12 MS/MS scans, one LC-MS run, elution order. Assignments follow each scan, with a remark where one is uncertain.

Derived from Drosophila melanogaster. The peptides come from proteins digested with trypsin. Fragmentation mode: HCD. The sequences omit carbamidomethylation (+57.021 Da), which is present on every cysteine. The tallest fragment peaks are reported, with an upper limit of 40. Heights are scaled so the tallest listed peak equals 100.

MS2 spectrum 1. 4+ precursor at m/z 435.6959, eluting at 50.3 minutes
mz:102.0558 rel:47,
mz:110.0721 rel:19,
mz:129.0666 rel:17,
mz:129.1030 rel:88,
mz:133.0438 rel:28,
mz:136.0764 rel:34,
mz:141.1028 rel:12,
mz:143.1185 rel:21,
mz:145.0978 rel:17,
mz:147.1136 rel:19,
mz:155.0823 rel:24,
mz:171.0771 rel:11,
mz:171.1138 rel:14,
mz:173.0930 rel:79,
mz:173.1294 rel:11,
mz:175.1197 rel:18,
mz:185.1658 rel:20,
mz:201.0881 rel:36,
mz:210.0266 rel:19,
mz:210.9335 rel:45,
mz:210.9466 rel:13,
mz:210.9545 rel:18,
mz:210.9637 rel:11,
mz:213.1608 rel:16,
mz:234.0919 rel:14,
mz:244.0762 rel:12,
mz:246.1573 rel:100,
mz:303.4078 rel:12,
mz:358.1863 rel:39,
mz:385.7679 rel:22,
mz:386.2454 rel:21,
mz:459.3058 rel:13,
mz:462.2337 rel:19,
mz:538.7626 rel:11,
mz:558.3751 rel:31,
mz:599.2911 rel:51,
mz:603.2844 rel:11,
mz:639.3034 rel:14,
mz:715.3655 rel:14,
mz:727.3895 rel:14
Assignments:
| m/z | ion |
|---|---|
| 175.1197 | y1 |
| 246.1573 | y2 |
| 462.2337 | y4 |
| 599.2911 | y5 |
| 727.3895 | y6 |
| 538.7626 | y9²⁺ |
| 603.2844 | y10²⁺ |
| 201.0881 | b2 |
| 173.0930 | a2 |
| 102.0558 | imm(E) |
| 110.0721 | imm(H) |
| 133.0438 | imm(C(cam)) |
| 136.0764 | imm(Y) |
Plausible peptides:
- AECTAEDAYKHTDAR picked at isotope +2 (0.99)
Mods: only the fixed ones
Calculated monoisotopic mass: 1736.7424 Da
Explained intensity: 45%

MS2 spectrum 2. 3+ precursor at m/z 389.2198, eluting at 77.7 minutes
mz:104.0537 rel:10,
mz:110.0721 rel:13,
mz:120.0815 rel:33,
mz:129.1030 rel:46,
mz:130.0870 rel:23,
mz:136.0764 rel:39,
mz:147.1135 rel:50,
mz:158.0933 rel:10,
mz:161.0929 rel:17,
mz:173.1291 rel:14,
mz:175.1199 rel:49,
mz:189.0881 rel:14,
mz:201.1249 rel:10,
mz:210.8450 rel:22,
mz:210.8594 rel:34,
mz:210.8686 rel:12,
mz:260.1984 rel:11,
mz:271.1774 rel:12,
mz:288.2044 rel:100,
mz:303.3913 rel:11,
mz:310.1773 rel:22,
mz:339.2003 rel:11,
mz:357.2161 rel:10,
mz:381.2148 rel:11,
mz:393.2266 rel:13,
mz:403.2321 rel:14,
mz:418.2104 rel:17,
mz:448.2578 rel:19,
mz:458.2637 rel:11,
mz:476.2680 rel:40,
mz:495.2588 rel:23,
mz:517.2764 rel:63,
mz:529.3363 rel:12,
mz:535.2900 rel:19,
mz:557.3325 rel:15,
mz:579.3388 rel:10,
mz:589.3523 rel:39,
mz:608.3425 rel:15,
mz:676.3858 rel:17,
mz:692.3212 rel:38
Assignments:
| m/z | ion |
|---|---|
| 175.1199 | y1 |
| 288.2044 | y2 |
| 403.2321 | y3 |
| 517.2764 | y4 |
| 448.2578 | b4 |
| 535.2900 | b5 |
| 158.0933 | y1-NH3 |
| 271.1774 | y2-NH3 |
| 136.0764 | imm(Y) |
Plausible peptides:
- KGYVSINDIR picked at isotope +1 (0.99)
Mods: none
Calculated monoisotopic mass: 1163.6299 Da
Explained intensity: 34%

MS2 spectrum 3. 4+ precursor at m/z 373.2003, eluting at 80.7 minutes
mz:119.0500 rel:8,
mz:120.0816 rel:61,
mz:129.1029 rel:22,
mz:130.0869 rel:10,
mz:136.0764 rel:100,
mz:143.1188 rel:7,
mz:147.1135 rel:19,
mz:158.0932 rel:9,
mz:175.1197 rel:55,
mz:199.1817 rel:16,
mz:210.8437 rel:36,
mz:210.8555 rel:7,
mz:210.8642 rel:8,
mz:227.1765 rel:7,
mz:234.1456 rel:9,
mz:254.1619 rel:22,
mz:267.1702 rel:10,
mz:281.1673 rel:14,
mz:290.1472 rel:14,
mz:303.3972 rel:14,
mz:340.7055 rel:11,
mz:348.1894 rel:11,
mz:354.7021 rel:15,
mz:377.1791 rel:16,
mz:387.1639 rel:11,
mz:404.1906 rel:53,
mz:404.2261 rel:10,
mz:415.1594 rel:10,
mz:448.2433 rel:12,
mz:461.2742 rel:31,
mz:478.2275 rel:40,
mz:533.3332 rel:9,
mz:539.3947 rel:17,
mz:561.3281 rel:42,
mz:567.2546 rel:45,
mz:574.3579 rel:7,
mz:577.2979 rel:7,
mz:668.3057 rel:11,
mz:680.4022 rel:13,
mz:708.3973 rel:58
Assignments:
| m/z | ion |
|---|---|
| 175.1197 | y1 |
| 290.1472 | y2 |
| 404.1906 | y3 |
| 567.2546 | y4 |
| 668.3057 | y5 |
| 254.1619 | b2 |
| 448.2433 | b4 |
| 561.3281 | b5 |
| 281.1673 | b5²⁺ |
| 708.3973 | b6 |
| 354.7021 | b6²⁺ |
| 158.0932 | y1-NH3 |
| 387.1639 | y3-NH3 |
| 533.3332 | a5 |
| 680.4022 | a6 |
| 120.0816 | imm(F) |
| 136.0764 | imm(Y) |
Plausible peptides:
- RPHGLFITYNDR picked at isotope +1 (0.99)
Mods: none
Calculated monoisotopic mass: 1487.7633 Da
Explained intensity: 62%

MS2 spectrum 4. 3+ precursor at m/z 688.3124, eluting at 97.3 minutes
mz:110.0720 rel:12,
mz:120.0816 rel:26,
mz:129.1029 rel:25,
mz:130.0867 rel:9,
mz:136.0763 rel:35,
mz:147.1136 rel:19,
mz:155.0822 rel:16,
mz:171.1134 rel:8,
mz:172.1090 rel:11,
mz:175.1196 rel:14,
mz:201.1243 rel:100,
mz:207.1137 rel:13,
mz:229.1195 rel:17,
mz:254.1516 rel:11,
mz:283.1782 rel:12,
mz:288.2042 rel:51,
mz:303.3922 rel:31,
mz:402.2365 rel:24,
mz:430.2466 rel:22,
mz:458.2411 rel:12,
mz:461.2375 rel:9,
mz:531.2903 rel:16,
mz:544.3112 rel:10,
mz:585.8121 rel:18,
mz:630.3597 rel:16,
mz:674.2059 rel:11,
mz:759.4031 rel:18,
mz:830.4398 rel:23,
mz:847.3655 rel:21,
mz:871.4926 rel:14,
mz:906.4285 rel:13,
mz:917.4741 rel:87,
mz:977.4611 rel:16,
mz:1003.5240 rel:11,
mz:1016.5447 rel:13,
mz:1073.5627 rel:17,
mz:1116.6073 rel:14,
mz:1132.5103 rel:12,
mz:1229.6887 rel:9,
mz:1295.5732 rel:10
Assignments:
| m/z | ion |
|---|---|
| 147.1136 | y1 |
| 461.2375 | y4 |
| 847.3655 | y7 |
| 1132.5103 | y9 |
| 1295.5732 | y10 |
| 229.1195 | b2 |
| 129.1029 | y1-H2O |
| 130.0867 | y1-NH3 |
| 201.1243 | a2 |
| 110.0720 | imm(H) |
| 136.0763 | imm(Y) |
Plausible peptides:
- DISDPTHYWVCPEGQEK picked at isotope +2 (0.90)
Mods: only the fixed ones
Calculated monoisotopic mass: 2059.8946 Da
Explained intensity: 33%

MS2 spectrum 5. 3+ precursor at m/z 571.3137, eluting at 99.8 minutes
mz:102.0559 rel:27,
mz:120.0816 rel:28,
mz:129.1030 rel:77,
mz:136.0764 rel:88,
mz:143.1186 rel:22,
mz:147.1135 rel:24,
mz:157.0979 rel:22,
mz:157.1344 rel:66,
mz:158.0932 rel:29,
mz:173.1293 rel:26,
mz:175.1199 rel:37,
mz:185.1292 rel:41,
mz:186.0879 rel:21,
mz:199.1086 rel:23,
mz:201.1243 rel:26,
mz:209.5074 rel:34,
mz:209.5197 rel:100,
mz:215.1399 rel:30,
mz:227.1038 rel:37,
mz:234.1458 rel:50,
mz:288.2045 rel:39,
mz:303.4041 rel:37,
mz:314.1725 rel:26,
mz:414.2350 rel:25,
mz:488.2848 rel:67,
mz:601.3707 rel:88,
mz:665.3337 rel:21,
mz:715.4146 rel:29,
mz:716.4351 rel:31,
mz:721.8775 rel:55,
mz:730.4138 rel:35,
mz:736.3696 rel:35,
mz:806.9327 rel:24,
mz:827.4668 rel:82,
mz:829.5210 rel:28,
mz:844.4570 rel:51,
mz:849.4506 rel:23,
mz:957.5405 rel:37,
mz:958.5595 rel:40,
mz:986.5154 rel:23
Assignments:
| m/z | ion |
|---|---|
| 147.1135 | y1 |
| 234.1458 | y2 |
| 665.3337 | y6 |
| 736.3696 | y7 |
| 849.4506 | y8 |
| 986.5154 | y9 |
| 721.8775 | y14²⁺ |
| 806.9327 | y16²⁺ |
| 157.0979 | b2 |
| 414.2350 | b5 |
| 958.5595 | b10-H2O |
| 129.1030 | a2 |
Plausible peptides:
- VGISGAIQHLAGMKDSK (0.99)
Mods: none
Calculated monoisotopic mass: 1710.9087 Da
Explained intensity: 26%

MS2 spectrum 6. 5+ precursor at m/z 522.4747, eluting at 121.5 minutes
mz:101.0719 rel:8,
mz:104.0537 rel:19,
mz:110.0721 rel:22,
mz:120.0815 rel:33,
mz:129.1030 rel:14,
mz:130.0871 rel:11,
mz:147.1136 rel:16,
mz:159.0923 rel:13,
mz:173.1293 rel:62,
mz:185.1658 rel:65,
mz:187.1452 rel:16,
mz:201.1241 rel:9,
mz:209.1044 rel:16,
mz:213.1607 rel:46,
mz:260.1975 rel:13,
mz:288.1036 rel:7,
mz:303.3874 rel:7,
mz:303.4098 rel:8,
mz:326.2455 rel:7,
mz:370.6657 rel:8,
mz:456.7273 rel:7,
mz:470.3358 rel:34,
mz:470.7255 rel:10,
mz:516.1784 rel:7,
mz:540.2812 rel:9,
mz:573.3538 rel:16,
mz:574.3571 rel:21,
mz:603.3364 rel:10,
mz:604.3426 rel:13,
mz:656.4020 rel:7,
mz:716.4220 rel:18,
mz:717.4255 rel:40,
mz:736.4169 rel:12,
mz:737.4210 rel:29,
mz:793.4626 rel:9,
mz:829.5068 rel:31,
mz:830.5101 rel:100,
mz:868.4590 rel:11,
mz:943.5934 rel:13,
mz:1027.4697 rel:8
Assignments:
| m/z | ion |
|---|---|
| 147.1136 | y1 |
| 260.1975 | y2 |
| 187.1452 | y3²⁺ |
| 470.3358 | y4 |
| 656.4020 | y6 |
| 793.4626 | y7 |
| 201.1241 | b2 |
| 470.7255 | b9²⁺ |
| 129.1030 | y1-H2O |
| 130.0871 | y1-NH3 |
| 173.1293 | a2 |
| 110.0721 | imm(H) |
| 120.0815 | imm(F) |
| 159.0923 | imm(W) |
Plausible peptides:
- TVAHHEAGHAVAGWFLEHADPLLK picked at isotope +2 (0.90)
Mods: none
Calculated monoisotopic mass: 2605.3190 Da
Explained intensity: 33%

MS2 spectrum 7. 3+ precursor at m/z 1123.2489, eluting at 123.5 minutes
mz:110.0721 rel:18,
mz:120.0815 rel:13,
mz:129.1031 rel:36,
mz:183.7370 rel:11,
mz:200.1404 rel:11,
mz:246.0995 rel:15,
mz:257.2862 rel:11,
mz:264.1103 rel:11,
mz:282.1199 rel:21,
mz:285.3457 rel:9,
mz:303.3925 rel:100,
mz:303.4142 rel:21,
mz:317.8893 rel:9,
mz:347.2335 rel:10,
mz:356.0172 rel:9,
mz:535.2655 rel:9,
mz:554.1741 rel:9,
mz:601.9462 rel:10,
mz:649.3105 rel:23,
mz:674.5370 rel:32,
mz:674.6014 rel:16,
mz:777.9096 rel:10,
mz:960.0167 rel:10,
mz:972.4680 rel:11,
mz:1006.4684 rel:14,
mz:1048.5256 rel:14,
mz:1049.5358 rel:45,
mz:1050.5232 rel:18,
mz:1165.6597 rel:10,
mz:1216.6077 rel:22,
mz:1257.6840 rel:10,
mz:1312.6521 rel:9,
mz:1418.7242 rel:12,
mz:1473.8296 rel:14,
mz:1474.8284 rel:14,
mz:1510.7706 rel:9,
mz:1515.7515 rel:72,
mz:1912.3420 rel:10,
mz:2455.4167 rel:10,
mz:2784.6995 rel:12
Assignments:
| m/z | ion |
|---|---|
| 649.3105 | y5 |
| 1006.4684 | y8 |
| 1515.7515 | y13 |
| 282.1199 | b3 |
| 535.2655 | b6 |
| 1048.5256 | b11 |
| 1510.7706 | b15 |
| 264.1103 | b3-H2O |
| 1216.6077 | b13-H2O |
| 110.0721 | imm(H) |
| 1049.5358 | b11 M+1 |
Plausible peptides:
- GSHPGVTANLNVSYIAAAKPGELIEIDCNTVR picked at isotope +1 (0.60)

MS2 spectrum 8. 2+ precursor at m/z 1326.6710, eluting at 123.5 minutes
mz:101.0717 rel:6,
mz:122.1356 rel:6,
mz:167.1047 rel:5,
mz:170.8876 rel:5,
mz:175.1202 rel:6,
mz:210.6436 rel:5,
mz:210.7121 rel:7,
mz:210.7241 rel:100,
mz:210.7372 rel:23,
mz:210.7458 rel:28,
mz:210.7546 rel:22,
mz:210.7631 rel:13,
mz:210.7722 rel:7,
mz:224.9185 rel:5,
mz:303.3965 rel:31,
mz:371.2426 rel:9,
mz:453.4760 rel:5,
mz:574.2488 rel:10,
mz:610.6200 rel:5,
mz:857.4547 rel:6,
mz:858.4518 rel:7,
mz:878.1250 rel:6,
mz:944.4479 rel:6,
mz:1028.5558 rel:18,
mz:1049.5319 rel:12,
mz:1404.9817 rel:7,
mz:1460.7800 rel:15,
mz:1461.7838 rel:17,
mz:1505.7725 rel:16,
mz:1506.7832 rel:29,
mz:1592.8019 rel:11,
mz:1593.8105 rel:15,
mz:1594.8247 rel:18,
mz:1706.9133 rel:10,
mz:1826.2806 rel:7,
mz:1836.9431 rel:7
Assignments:
| m/z | ion |
|---|---|
| 175.1202 | y1 |
| 371.2426 | y3 |
| 857.4547 | y7 |
| 1505.7725 | y13 |
| 1592.8019 | y14 |
| 574.2488 | b5 |
| 944.4479 | b8 |
| 101.0717 | imm(Q) |
| 858.4518 | y7 M+1 |
| 1506.7832 | y13 M+1 |
| 1593.8105 | y14 M+1 |
| 1594.8247 | y14 M+2 |
Plausible peptides:
- TSQQELQELSPAFYGLQTQEPVR picked at isotope +3 (0.40)
- TSQQELQELSPAFYGLQTQ(+0.98)EPVR picked at isotope +2 (0.30)
- TSQQELQELSPAFYGLQ(+0.98)TQEPVR picked at isotope +2 (0.20)

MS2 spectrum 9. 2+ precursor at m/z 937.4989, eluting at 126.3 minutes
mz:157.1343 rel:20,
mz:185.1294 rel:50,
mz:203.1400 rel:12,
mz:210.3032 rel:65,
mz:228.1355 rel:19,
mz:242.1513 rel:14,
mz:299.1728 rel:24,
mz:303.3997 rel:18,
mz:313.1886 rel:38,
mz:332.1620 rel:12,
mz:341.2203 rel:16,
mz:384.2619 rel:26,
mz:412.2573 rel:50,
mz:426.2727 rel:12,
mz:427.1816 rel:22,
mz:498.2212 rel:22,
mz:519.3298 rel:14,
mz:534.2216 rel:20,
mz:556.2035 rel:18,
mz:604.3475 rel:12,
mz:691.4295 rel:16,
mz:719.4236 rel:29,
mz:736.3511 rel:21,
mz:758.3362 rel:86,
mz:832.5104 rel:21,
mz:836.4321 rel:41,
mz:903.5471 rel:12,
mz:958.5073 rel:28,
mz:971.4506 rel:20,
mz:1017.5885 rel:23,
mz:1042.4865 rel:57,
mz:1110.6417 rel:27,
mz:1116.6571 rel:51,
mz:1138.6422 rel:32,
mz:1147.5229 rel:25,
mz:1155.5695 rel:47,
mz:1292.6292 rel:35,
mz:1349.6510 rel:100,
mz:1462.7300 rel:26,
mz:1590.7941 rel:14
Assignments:
| m/z | ion |
|---|---|
| 203.1400 | y2 |
| 427.1816 | y4 |
| 498.2212 | y5 |
| 758.3362 | y7 |
| 971.4506 | y9 |
| 1042.4865 | y10 |
| 1155.5695 | y11 |
| 1292.6292 | y12 |
| 1349.6510 | y13 |
| 1462.7300 | y14 |
| 1590.7941 | y16 |
| 185.1294 | b2 |
| 341.2203 | b4 |
| 412.2573 | b5 |
| 719.4236 | b8 |
| 832.5104 | b9 |
| 903.5471 | b10 |
| 1017.5885 | b11 |
| 1116.6571 | b12 |
| 836.4321 | b17²⁺ |
| 157.1343 | a2 |
| 384.2619 | a5 |
| 691.4295 | a8 |
| 228.1355 | int(AVG) |
| 242.1513 | int(GAI) |
| 299.1728 | int(LAN) |
| 332.1620 | int(PYA) |
| 556.2035 | int(PYASD(+21.98)) |
Plausible peptides:
- LAVGAIGHLANVPYASDLA and a sodium ion in place of a proton (+21.982 Da), position not fixed by the fragments (0.90)

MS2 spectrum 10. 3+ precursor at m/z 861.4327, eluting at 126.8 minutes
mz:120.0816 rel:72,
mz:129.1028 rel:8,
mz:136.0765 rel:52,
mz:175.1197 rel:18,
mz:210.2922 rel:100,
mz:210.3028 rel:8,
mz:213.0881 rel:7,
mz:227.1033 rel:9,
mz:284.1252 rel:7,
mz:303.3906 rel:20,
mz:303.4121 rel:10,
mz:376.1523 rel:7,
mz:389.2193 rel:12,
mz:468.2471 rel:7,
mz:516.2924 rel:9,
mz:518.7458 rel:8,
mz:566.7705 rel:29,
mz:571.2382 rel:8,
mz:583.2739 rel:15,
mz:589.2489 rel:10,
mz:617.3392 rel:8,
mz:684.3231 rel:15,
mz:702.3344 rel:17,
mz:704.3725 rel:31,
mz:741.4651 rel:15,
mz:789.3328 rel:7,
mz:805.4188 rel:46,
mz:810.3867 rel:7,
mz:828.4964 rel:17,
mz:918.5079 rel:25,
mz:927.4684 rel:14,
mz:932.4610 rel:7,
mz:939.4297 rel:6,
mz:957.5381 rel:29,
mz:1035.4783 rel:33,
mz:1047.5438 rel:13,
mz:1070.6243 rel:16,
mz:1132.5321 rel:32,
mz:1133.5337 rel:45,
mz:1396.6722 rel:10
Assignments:
| m/z | ion |
|---|---|
| 175.1197 | y1 |
| 741.4651 | y7 |
| 828.4964 | y8 |
| 957.5381 | y9 |
| 1070.6243 | y10 |
| 789.3328 | b7 |
| 136.0765 | imm(Y) |
Plausible peptides:
- GHM(+15.99)YAVNVLDSSGYIESPSVILGR picked at isotope +2 (0.75)
- GHM(+15.99)YAVN(+0.98)VLDSSGYIESPSVILGR picked at isotope +1 (0.15)

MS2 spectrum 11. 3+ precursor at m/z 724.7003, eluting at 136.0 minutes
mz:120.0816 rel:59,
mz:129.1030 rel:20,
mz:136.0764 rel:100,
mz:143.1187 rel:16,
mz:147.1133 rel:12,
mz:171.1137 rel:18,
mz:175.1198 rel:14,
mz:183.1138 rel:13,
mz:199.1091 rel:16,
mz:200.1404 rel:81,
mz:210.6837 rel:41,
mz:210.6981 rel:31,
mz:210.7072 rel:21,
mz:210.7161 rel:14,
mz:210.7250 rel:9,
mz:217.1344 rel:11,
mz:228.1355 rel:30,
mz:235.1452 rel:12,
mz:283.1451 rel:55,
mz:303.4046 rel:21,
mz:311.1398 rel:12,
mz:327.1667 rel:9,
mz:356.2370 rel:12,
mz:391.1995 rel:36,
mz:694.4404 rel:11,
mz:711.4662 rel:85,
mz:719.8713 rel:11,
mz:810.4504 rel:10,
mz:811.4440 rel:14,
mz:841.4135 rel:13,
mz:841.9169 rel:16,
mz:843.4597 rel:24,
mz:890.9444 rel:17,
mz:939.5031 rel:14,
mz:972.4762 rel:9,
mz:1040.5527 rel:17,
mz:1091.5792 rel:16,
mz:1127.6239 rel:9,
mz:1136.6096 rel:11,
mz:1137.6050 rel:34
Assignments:
| m/z | ion |
|---|---|
| 175.1198 | y1 |
| 711.4662 | y6 |
| 356.2370 | y6²⁺ |
| 719.8713 | y12²⁺ |
| 841.4135 | y15²⁺ |
| 890.9444 | y16²⁺ |
| 972.4762 | y17²⁺ |
| 228.1355 | b2 |
| 391.1995 | b3 |
| 694.4404 | y6-NH3 |
| 200.1404 | a2 |
| 143.1187 | int(VA-CO) |
| 171.1137 | int(VA) |
| 120.0816 | imm(F) |
| 136.0764 | imm(Y) |
| 841.9169 | y15²⁺ M+1 |
Plausible peptides:
- NLYVAGDASCFFDPLLGRR picked at isotope +1 (0.90)
Mods: only the fixed ones
Calculated monoisotopic mass: 2170.0630 Da
Explained intensity: 54%

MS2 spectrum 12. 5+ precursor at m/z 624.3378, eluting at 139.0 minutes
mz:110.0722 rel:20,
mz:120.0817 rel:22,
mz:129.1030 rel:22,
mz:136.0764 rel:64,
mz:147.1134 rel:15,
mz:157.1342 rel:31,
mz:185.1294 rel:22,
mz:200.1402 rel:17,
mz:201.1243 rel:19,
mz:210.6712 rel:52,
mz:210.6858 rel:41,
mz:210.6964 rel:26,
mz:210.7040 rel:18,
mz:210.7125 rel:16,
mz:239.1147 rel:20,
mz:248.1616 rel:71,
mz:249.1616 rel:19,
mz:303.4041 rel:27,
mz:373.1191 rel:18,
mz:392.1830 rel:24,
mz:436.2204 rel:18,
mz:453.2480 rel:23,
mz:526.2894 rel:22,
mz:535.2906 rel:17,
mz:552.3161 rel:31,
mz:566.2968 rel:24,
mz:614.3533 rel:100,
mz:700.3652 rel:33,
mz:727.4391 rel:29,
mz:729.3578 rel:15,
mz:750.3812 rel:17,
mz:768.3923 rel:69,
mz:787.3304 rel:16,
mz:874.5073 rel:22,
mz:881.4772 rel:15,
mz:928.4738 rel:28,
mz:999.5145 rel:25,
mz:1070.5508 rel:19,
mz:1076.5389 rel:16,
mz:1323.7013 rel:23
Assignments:
| m/z | ion |
|---|---|
| 147.1134 | y1 |
| 248.1616 | y2 |
| 700.3652 | y6 |
| 928.4738 | y8 |
| 999.5145 | y9 |
| 1070.5508 | y10 |
| 1323.7013 | y13 |
| 453.2480 | b4 |
| 552.3161 | b5 |
| 768.3923 | b7 |
| 881.4772 | b8 |
| 129.1030 | y1-H2O |
| 436.2204 | b4-NH3 |
| 535.2906 | b5-NH3 |
| 750.3812 | b7-H2O |
| 157.1342 | int(LA-CO) |
| 185.1294 | int(LA) |
| 201.1243 | int(VT) |
| 239.1147 | int(HT) |
| 392.1830 | int(LYD) |
| 526.2894 | int(PLVTD) |
| 110.0722 | imm(H) |
| 136.0764 | imm(Y) |
Plausible peptides:
- QNPLVTDLALYDIVHTPGVAADLSHIDTK picked at isotope +1 (0.90)
Mods: none
Calculated monoisotopic mass: 3115.6190 Da
Explained intensity: 57%